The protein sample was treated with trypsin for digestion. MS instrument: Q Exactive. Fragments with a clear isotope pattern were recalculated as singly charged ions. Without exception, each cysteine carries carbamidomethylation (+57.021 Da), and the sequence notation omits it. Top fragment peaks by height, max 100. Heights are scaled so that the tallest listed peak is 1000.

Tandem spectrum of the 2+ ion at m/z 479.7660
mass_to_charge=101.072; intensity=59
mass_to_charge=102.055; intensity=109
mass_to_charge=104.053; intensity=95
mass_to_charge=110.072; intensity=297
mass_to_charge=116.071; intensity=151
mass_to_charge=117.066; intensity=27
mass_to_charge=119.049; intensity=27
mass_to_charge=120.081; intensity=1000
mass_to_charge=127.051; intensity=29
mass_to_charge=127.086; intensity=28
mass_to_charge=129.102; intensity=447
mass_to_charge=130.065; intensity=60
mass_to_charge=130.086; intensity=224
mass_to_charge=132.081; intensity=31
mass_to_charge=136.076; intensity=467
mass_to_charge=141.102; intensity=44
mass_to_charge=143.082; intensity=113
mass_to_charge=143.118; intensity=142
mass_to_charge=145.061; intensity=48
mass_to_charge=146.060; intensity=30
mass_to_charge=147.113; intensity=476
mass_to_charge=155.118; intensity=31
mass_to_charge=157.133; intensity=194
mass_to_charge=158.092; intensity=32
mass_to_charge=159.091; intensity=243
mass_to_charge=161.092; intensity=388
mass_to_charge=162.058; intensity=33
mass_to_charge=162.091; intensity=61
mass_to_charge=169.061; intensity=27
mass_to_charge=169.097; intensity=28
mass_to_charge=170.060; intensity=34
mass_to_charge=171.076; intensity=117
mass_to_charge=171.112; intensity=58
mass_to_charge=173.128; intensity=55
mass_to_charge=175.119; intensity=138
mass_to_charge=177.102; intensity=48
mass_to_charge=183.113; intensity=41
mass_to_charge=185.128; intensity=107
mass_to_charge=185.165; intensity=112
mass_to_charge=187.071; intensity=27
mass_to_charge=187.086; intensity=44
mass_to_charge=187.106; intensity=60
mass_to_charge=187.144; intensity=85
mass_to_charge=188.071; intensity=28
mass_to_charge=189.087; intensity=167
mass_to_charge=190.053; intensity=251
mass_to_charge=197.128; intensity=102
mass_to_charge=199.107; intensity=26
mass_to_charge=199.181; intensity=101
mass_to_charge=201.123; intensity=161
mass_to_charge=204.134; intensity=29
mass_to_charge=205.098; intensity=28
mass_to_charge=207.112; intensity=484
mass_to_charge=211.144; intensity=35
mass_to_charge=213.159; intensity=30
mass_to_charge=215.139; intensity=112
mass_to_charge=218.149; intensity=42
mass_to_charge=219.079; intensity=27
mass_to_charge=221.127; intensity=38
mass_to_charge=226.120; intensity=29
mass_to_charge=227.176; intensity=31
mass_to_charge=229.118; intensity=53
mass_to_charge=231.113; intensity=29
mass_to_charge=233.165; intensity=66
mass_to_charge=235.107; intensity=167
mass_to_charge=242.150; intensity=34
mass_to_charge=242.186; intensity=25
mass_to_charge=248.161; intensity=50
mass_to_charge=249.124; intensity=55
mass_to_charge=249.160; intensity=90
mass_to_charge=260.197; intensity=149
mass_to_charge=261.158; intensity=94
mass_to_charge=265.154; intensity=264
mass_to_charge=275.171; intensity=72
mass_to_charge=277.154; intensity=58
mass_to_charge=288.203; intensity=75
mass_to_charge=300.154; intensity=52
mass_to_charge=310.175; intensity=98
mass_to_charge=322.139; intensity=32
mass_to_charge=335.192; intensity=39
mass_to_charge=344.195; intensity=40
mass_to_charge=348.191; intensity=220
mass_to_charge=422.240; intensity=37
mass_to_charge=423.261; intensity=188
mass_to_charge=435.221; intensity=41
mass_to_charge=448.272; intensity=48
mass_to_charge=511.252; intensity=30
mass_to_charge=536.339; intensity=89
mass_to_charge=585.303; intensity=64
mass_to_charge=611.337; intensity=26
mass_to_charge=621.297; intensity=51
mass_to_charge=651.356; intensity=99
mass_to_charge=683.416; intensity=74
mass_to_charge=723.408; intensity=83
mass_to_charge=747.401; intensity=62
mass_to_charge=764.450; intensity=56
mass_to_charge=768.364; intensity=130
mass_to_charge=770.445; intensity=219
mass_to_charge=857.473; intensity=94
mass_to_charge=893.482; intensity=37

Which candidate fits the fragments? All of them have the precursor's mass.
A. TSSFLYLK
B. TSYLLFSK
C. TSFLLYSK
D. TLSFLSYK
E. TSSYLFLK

It is A, TSSFLYLK. Matched fragment ions of the b and y series: 8 for A, 4 for B, 4 for C, 4 for D and 6 for E.

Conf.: 99%
Ions assigned: [(147.11, "y1"), (260.20, "y2"), (423.26, "y3"), (536.34, "y4"), (683.42, "y5"), (770.45, "y6"), (857.47, "y7"), (189.09, "b2"), (129.10, "y1-H2O"), (130.09, "y1-NH3"), (242.19, "y2-H2O"), (171.08, "b2-H2O"), (161.09, "a2"), (322.14, "internal SSF"), (348.19, "internal SFL"), (435.22, "internal SSFL"), (511.25, "internal SFLY"), (120.08, "F immonium"), (136.08, "Y immonium")]